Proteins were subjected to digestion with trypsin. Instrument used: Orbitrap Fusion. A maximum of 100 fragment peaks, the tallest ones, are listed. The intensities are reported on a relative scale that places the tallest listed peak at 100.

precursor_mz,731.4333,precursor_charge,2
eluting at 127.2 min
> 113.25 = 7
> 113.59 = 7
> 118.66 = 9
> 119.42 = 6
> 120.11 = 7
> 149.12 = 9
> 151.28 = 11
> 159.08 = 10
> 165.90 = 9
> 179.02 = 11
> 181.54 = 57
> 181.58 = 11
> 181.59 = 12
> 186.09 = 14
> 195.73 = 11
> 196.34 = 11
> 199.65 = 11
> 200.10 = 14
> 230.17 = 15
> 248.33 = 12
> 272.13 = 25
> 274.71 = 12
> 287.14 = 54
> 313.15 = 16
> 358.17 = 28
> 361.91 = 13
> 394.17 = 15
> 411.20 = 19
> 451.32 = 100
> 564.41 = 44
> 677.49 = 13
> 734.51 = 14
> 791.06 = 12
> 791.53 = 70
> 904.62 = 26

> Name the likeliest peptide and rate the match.
TGQAAELGGLLK(+304.21) - 99%

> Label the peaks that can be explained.
451.32 = y1 | 564.41 = y2 | 677.49 = y3 | 734.51 = y4 | 791.53 = y5 | 904.62 = y6 | 159.08 = b2 | 287.14 = b3 | 358.17 = b4 | 411.20 = b5-H2O | 186.09 = GQ internal | 200.10 = QA internal | 272.13 = AAE internal

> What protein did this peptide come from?
26S proteasome non-ATPase regulatory subunit 11 (Psmd11, Q8BG32), residues 60 to 71.

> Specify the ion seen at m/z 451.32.
You are looking at y1 at m/z 451.32, which corresponds to the last residue (K), charge 1+.

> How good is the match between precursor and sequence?
Compared with the calculated m/z (731.4334), the error amounts to -0.2 ppm.

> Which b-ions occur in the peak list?
b2, b3 and b4.